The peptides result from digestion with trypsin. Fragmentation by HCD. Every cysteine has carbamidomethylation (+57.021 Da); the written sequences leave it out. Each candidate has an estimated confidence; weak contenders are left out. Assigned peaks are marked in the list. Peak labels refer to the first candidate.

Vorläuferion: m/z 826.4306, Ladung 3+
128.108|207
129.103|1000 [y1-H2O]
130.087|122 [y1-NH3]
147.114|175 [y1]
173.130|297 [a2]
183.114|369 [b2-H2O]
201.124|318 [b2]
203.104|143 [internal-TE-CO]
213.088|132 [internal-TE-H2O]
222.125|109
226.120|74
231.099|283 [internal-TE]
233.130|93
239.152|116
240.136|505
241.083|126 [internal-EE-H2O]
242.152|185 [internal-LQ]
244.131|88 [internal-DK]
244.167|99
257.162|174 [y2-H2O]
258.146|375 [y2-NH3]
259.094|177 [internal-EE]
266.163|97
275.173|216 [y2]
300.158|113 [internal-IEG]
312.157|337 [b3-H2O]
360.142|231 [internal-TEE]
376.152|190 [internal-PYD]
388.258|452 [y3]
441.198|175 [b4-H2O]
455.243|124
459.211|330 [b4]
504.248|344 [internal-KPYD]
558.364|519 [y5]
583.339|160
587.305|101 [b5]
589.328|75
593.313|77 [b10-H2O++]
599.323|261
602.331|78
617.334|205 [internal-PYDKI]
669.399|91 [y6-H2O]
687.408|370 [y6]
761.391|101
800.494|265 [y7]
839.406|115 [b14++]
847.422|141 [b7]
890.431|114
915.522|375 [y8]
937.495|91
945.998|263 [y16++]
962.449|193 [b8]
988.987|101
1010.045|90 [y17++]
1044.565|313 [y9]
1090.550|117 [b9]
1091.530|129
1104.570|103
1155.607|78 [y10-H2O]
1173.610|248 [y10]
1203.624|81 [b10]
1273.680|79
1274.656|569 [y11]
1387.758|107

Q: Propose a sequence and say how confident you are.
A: VTEEKPYDKITQ[Deamidated]EDIEGILQK
Chance of being right: 99%

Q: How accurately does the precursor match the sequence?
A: Calc. m/z 826.4268, error +4.6 ppm.

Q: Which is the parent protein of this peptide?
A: Pseudouridylate synthase TRUB1 (TRUB1, Q8WWH5), residues 168 to 188.

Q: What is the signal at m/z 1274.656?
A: Assignment for m/z 1274.656: y11, i.e. the last 11 residues (TQEDIEGILQK), charge 1+.